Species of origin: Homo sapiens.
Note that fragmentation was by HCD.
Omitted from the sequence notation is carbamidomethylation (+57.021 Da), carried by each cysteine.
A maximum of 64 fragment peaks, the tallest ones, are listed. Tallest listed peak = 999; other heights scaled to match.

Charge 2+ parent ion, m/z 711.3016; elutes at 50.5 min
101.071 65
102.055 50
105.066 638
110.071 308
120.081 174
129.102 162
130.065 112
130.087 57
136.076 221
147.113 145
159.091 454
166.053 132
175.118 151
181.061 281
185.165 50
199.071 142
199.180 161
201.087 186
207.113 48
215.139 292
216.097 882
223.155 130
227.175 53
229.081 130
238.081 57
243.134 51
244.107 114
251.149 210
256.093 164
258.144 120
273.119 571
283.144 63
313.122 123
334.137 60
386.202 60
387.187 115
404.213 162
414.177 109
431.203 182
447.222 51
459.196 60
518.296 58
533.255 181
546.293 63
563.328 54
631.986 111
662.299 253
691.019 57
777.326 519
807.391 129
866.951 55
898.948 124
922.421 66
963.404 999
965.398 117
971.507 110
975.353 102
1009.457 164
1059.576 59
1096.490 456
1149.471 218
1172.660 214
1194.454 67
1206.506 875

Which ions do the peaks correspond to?
- imm Q, 101.071
- imm E, 102.055
- y1-H2O, 129.102
- y1-NH3, 130.087
- y1, 147.113
- imm W, 159.091
- b2-NH3, 199.071
- b2, 216.097
- GW internal, 244.107
- b3-NH3, 256.093
- y2-H2O, 258.144
- b3, 273.119
- y3-H2O, 386.202
- y3-NH3, 387.187
- y3, 404.213
- a4, 431.203
- b4, 459.196
- y4, 533.255
- y5, 662.299
- y6, 777.326
- y7, 963.404
- y9, 1206.506

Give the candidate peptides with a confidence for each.
SQGWWDEEQEK 99%

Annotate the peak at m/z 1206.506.
Identity of m/z 1206.506: y9 - the last 9 residues (GWWDEEQEK), charge 1+.

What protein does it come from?
2-oxoisovalerate dehydrogenase subunit alpha, mitochondrial (BCKDHA, P12694), residues 370 to 380.